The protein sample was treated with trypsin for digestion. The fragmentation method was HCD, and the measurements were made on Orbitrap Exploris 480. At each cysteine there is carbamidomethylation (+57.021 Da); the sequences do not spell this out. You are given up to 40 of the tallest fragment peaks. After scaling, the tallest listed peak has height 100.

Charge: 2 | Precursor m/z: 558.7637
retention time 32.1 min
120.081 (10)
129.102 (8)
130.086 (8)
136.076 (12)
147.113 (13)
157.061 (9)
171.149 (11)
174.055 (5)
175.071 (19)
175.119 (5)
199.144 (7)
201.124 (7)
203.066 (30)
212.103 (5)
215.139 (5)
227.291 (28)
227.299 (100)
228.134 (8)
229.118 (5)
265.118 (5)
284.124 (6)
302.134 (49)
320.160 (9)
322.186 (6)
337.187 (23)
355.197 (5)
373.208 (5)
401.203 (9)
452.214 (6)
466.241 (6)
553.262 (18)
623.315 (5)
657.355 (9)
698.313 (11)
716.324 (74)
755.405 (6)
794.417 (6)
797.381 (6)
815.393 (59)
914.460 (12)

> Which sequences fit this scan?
{"SDVVYTDW[Trp->Kynurenin]K": "90%"}

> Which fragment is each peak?
716.32 → y5
815.39 → y6
302.13 → b3
203.07 → b2
337.19 → y2
175.07 → a2
553.26 → y4
147.11 → y1
914.46 → y7
136.08 → imm Y
171.15 → int(VV-CO)
698.31 → y5-H2O
401.20 → b4
320.16 → y2-NH3
129.10 → y1-H2O
130.09 → y1-NH3
199.14 → int(VV)
284.12 → b3-H2O
452.21 → y3
797.38 → y6-H2O
265.12 → int(YT)
373.21 → a4